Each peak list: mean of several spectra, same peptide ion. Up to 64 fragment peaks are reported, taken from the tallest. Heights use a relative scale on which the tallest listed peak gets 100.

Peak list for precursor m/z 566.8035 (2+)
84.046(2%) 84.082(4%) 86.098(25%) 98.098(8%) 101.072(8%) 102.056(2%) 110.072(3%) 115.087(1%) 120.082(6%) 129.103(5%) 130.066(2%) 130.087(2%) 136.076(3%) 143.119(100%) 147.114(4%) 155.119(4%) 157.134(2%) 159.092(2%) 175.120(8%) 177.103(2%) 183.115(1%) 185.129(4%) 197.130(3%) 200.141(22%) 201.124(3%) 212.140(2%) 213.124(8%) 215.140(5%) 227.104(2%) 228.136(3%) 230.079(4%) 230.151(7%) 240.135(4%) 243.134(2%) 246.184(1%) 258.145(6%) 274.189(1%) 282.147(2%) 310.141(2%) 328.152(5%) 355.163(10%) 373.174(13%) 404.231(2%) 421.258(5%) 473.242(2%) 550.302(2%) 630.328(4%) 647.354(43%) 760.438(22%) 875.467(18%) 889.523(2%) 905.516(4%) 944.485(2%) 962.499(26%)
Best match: (+57.02)-ISDIPEFVR, 99%
PTMs: carbamidomethylation on the N-terminus; Formula: C51H81N13O16; Protein's organism: Escherichia coli; Residues the ladder does not order: none
Annotation: 84.046 = imm(E-H2O); 86.098 = imm(L/I); 102.056 = imm(E); 120.082 = imm(F); 143.119 = a1+; 175.120 = y1+; 227.104 = internal-PE; 230.151 = a2+; 240.135 = b2-H2O+; 258.145 = b2+; 274.189 = y2+; 355.163 = b3-H2O+; 373.174 = b3+; 404.231 = y3-NH3+; 421.258 = y3+; 473.242 = y8-NH3++; 550.302 = y4+; 630.328 = y5-NH3+; 647.354 = y5+; 760.438 = y6+; 875.467 = y7+; 944.485 = y8-H2O+; 962.499 = y8+

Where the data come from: The sample was taken from Escherichia coli. Ion dissociation was performed by HCD.